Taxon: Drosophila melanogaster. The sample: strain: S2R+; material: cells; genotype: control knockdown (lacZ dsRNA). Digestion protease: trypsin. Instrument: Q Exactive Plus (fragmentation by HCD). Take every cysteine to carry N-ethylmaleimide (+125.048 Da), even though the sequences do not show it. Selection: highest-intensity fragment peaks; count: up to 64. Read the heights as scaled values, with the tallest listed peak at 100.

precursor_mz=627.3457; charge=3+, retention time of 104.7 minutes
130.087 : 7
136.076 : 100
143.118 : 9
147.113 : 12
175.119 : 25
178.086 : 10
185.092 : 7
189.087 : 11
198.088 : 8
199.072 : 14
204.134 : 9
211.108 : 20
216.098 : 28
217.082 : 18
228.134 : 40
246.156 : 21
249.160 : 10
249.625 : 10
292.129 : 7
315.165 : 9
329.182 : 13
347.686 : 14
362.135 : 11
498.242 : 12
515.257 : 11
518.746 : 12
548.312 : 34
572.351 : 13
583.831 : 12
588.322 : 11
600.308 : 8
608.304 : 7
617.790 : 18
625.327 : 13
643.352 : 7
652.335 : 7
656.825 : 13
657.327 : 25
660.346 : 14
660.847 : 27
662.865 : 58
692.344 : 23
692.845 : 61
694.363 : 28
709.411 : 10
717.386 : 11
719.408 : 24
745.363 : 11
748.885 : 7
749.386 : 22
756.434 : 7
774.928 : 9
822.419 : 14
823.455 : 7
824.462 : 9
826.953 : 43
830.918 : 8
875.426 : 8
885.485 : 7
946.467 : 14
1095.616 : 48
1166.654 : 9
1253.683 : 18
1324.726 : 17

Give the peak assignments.
175.119 (y1), 515.257 (y4), 643.352 (y5), 756.434 (y6), 885.485 (y7), 1095.616 (y9), 548.312 (y9(2+)), 1166.654 (y10), 583.831 (y10(2+)), 1253.683 (y11), 1324.726 (y12), 662.865 (y12(2+)), 719.408 (y13(2+)), 826.953 (y15(2+)), 228.134 (b2), 315.165 (b3), 774.928 (y14-NH3(2+)), 211.108 (b2-NH3), 329.182 (int. SQI)

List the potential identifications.
VQSQIASAPLELKENPR (confidence 99%)